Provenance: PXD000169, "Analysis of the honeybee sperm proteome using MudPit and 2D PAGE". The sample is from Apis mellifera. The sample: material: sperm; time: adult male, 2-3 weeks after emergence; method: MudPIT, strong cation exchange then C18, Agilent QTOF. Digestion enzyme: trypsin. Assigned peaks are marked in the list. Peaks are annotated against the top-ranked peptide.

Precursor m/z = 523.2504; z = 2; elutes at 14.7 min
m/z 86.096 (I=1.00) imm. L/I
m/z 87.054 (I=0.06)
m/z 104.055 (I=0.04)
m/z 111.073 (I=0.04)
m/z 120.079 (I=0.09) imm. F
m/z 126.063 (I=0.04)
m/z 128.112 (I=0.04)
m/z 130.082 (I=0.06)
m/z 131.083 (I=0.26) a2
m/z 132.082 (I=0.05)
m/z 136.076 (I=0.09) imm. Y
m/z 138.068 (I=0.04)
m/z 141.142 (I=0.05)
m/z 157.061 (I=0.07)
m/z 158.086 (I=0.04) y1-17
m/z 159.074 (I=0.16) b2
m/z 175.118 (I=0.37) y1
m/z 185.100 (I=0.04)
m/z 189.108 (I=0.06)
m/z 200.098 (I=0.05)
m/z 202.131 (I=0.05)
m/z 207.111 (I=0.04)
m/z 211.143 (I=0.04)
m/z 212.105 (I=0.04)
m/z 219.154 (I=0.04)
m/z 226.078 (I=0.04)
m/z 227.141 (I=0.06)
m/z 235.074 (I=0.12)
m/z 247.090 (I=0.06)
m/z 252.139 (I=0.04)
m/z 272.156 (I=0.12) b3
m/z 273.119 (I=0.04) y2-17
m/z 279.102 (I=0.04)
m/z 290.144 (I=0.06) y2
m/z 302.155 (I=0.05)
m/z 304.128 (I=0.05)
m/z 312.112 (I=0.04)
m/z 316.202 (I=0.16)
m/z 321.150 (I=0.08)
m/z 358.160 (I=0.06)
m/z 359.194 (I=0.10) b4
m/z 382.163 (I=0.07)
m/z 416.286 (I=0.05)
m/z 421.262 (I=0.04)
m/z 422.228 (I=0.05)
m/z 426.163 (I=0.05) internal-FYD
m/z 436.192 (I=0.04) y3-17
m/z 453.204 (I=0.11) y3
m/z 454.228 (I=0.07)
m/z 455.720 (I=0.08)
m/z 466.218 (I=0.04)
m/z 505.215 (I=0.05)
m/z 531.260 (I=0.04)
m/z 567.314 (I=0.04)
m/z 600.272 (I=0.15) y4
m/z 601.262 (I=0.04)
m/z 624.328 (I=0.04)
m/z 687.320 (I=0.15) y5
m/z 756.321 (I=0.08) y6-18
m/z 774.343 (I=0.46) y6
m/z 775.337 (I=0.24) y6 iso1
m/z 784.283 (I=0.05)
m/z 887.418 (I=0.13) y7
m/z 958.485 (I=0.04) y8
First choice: SALSSFYDR
Reliability: almost certain, 99%
Elemental formula: C46H68N12O16
Monoisotopic mass: 1044.4876 Da
Mass error: -1.3 ppm
Matched intensity: 62%
Peptide ends: one end was not made by the enzyme
Order not fixed by the main ion series: none